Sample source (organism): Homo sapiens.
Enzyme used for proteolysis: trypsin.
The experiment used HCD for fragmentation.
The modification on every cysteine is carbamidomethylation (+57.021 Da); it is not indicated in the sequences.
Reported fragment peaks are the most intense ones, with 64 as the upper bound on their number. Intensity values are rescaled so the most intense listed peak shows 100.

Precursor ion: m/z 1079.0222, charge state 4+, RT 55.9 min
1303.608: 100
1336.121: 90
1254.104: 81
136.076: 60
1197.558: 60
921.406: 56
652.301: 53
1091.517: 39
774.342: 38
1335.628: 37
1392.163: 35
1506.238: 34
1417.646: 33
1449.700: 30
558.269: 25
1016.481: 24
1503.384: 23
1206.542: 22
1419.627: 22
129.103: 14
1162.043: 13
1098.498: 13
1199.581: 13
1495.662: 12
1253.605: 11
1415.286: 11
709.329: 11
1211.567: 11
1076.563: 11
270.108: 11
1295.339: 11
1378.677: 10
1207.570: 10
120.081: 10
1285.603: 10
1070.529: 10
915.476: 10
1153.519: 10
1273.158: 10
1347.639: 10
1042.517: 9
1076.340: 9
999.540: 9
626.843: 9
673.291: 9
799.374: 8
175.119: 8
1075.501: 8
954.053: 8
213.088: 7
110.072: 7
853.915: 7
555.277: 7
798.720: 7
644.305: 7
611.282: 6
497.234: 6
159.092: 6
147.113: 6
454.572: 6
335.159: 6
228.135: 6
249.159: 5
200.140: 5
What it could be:
  VYYNAGPKDEDQDYIVDHSIAIYLLNPDGLFTDYYGR, probability 90%
Chemical formula: C198H282N46O63 | Monoisotopic mass: 4312.0277 Da | Precursor mass error: +7.4 ppm | Explained intensity: 69% | Bond coverage: 16 of 36 | Source protein: Protein SCO2 homolog, mitochondrial (SCO2, O43819) | Position in protein: 207-243 | Taxon: Homo sapiens
Peak assignments: 110.072 imm H; 120.081 imm F; 136.076 imm Y; 175.119 y(1); 200.140 int(LN-CO); 213.088 int(PD); 228.135 int(LN); 270.108 int(PDG); 558.269 y(4); 611.282 b(5); 652.301 y(11)^2+; 673.291 y(5); 709.329 y(12)^2+; 774.342 y(6); 921.406 y(7); 1016.481 y(8)-H2O; 1091.517 y(9); 1153.519 b(20)-NH3^2+; 1162.043 b(20)^2+; 1197.558 b(21)^2+; 1206.542 y(10); 1254.104 b(22)^2+; 1285.603 y(11)-H2O; 1303.608 y(11); 1335.628 b(23)^2+; 1336.121 b(23)^2+ isotope; 1392.163 b(24)^2+; 1417.646 y(12); 1495.662 b(13)